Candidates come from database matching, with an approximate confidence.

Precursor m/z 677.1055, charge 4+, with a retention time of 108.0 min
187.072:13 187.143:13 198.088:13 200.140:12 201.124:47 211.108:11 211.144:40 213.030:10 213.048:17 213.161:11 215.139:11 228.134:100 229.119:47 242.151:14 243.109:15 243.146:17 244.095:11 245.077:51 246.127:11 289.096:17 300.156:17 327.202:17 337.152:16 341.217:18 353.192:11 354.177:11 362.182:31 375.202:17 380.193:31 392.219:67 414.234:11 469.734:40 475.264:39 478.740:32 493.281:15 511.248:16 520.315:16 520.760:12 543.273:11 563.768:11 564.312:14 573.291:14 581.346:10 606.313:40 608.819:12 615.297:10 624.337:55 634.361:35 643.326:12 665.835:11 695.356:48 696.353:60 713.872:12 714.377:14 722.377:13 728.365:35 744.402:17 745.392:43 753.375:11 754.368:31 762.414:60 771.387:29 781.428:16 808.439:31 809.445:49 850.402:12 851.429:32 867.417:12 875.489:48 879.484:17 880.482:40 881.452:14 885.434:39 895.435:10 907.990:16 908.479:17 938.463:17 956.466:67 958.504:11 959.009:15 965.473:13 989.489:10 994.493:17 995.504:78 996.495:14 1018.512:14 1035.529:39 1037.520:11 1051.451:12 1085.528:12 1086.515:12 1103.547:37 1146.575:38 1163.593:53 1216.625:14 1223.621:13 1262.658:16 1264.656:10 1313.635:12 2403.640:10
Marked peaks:
392.219,y3
520.315,y4
634.361,y5
762.414,y6
875.489,y7
1035.529,y8
1163.593,y9
1262.658,y10
745.392,y12++
1146.575,y19++
229.119,b2
414.234,b4
771.387,b7
885.434,b8
956.466,b9
478.740,b9++
1103.547,b10
1216.625,b11
608.819,b11++
665.835,b12++
722.377,b13++
1018.512,y8-NH3
211.108,b2-H2O
511.248,b5-H2O
624.337,b6-H2O
753.375,b7-H2O
754.368,b7-NH3
867.417,b8-H2O
938.463,b9-H2O
469.734,b9-H2O++
1085.528,b10-H2O
1086.515,b10-NH3
543.273,b10-H2O++
1313.635,b12-NH3
713.872,b13-NH3++
201.124,a2
200.140,int. LN-CO
211.144,int. PL
213.161,int. LV
228.134,int. LN
242.151,int. IQ
243.109,int. QN
243.146,int. NK
244.095,int. EN
289.096,int. QC[Carbamidomethyl]
327.202,int. NLV
341.217,int. LNL
375.202,int. FLN
714.377,b13-NH3++ isotope
Best hit: EVKGDLENAFLNLVQC[Carbamidomethyl]IQNKPLY [confident, 99%]
Mods: carbamidomethylation on C16
Formula: C121H193N31O37S
Calculated mass: 2704.3894 Da
Error: +1.3 ppm
Share of listed intensity explained: 56%
Cleavages seen: 16 of 22
Precursor neutral mass: 2704.393 Da
Residues whose order the peaks leave open: E1-V2, K3-G4, D5-E7, P21-Y23

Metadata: The sample was prepared from Homo sapiens. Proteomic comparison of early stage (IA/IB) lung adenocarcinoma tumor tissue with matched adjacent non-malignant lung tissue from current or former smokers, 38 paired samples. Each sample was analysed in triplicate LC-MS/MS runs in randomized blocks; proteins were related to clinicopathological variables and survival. MS/MS fragmentation: HCD.